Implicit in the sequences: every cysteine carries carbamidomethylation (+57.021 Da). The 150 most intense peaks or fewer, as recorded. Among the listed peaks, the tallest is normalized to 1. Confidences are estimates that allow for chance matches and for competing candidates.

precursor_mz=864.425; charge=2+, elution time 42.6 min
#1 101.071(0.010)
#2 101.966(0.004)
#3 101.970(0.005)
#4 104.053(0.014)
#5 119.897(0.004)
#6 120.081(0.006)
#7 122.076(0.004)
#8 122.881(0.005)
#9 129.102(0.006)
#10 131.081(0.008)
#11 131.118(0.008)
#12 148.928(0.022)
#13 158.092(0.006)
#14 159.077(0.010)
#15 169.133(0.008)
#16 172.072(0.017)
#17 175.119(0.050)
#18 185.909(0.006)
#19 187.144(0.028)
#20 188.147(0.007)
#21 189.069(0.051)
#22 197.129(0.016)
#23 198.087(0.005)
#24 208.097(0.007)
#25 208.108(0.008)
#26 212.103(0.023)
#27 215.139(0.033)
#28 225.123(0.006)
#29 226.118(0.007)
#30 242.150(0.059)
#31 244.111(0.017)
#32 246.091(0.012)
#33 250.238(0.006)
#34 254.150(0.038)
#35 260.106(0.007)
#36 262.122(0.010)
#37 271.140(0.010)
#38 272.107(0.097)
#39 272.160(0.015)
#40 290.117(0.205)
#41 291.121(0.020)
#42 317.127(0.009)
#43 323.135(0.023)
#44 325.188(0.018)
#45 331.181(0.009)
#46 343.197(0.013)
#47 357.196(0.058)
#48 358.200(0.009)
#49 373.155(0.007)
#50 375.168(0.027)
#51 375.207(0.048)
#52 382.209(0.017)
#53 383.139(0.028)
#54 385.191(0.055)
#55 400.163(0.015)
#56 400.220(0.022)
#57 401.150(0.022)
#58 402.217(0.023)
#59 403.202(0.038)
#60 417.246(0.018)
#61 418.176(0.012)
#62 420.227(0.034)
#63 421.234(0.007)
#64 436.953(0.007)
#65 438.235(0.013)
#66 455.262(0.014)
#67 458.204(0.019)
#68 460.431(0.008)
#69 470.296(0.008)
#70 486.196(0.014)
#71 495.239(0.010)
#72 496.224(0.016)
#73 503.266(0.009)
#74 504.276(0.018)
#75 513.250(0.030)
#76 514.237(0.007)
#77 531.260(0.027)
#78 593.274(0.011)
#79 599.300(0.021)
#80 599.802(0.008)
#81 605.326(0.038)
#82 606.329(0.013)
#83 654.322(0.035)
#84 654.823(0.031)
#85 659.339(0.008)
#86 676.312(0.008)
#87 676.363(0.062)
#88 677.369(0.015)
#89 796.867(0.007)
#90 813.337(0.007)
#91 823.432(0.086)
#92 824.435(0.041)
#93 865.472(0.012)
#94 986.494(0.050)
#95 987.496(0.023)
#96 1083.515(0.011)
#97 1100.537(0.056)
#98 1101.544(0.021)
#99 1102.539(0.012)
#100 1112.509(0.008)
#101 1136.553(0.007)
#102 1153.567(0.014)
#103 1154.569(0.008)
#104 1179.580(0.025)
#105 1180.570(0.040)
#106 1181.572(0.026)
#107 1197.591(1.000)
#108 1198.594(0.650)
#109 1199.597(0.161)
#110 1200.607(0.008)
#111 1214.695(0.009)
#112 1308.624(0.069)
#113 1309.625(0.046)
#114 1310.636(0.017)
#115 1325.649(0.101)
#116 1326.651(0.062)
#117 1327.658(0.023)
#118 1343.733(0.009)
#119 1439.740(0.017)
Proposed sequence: MGTLQPNYFATSLER
Posterior probability: 0.99
Modified residues: none; Calculated monoisotopic mass: 1726.8349 Da; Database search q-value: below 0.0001; Residues whose order the peaks leave open: M1-G2, L13-E14
Fragment ions: 101.071 is imm Q, 104.053 is imm M, 120.081 is imm F, 131.081 is GT-CO internal, 158.092 is y1-NH3+, 159.077 is GT internal, 175.119 is y1+, 187.144 is TL-CO internal, 188.147 is TL-CO internal M+1, 189.069 is b2+, 197.129 is TL-H2O internal, 212.103 is PN internal, 215.139 is TL internal, 226.118 is QP internal, 242.150 is LQ internal, 254.150 is GTL-H2O internal, 262.122 is a3+, 272.107 is b3-H2O+, 272.160 is GTL internal, 290.117 is b3+, 291.121 is b3+ M+1, 325.188 is TLQ-H2O internal, 343.197 is TLQ internal, 375.168 is PNY internal, 375.207 is a4+, 385.191 is b4-H2O+, 400.220 is y3-NH3+, 403.202 is b4+, 417.246 is y3+, 503.266 is a5+, 504.276 is y4+, 513.250 is b5-H2O+, 514.237 is b5-NH3+, 531.260 is b5+, 593.274 is PNYFA internal, 599.300 is y10++, 599.802 is y10++ M+1, 605.326 is y5+, 606.329 is y5+ M+1, 654.322 is y11-H2O++, 654.823 is y11-H2O++ M+1, 659.339 is y6-NH3+, 676.363 is y6+, 677.369 is y6+ M+1, 823.432 is y7+, 824.435 is y7+ M+1, 986.494 is y8+, 987.496 is y8+ M+1, 1083.515 is y9-NH3+, 1100.537 is y9+, 1101.544 is y9+ M+1, 1102.539 is y9+ M+2, 1179.580 is y10-H2O+, 1180.570 is y10-NH3+, 1181.572 is y10-NH3+ M+1, 1197.591 is y10+, 1198.594 is y10+ M+1, 1199.597 is y10+ M+2, 1200.607 is y10+ M+3, 1308.624 is y11-NH3+, 1309.625 is y11-NH3+ M+1, 1310.636 is y11-NH3+ M+2, 1325.649 is y11+, 1326.651 is y11+ M+1, 1327.658 is y11+ M+2

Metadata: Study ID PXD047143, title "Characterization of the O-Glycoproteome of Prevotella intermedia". Species sampled: Prevotella intermedia ATCC 25611 = DSM 20706. Conditions of this sample: strain: ATCC 25611. For digestion, trypsin was used. Recorded on Orbitrap Fusion Lumos.